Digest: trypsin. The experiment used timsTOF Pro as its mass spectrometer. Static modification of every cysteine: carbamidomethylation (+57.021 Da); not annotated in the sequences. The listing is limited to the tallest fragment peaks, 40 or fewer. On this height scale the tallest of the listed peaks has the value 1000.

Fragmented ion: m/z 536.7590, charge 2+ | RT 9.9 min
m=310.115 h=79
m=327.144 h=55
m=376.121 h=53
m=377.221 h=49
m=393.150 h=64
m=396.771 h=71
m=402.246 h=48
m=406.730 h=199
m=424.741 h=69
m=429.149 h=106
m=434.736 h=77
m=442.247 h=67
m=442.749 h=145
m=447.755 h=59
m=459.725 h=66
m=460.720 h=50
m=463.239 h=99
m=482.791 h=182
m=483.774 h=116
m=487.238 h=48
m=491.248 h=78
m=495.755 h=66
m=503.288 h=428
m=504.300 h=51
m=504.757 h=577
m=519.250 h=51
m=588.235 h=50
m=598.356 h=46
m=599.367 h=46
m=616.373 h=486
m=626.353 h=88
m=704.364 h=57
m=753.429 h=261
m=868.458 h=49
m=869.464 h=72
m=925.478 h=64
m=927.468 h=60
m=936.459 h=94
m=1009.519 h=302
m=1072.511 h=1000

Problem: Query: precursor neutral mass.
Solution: Applying (m/z − 1.00728) × 2 yields 1071.503 Da.

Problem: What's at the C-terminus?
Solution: R, arginine.

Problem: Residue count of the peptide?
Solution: Peptide length = 9 residues.

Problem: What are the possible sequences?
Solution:
1. M[+15.9949]GDHLTNLR | 99%

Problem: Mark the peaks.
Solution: {"int. GDH": 310.115, "b6-H2O 2+": 327.144, "y6 2+": 377.221, "b4-CH4SO": 393.150, "y3": 402.246, "y7 2+": 434.736, "y8 2+": 463.239, "y4": 503.288, "precursor-CH4SO 2+": 504.757, "y5-H2O": 598.356, "y5": 616.373, "y6": 753.429, "y7": 868.458, "y8": 925.478, "precursor": 1072.511}

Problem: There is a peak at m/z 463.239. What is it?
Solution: m/z 463.239 corresponds to y8 2+, i.e. the last 8 residues (GDHLTNLR), charge 2+.

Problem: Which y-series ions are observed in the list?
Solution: y3, y4, y5, y6, y7 and y8.